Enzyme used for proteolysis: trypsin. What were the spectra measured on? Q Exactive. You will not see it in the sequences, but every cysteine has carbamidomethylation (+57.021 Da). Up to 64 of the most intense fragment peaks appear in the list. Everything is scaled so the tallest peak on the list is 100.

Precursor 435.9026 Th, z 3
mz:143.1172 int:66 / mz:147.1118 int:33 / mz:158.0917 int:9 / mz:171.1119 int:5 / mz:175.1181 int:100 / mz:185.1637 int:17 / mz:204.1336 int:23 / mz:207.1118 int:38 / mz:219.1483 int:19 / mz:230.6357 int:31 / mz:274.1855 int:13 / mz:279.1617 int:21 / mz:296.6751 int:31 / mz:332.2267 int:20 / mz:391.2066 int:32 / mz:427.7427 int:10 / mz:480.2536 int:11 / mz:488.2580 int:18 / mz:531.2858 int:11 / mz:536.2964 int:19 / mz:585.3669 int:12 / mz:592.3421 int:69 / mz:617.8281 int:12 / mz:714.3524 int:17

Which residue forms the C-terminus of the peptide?
That is lysine (K).

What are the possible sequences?
1. AYRPPEPYKGK (prob. 99%)

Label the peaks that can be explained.
  147.1118 y1
  204.1336 y2
  207.1118 a2
  296.6751 y5^2+
  332.2267 y3
  391.2066 b3
  480.2536 int(RPPE)
  488.2580 b4
  536.2964 y9^2+
  592.3421 y5
  617.8281 y10^2+
  714.3524 b6

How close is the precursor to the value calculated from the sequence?
With a calculated m/z of 435.9032, the error comes to -1.3 ppm.

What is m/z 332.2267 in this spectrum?
The peak at m/z 332.2267 comes from y3, that is, the last 3 residues (KGK), charge 1+.

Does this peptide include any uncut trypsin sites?
Cleavage was missed after K9, for a total of 1.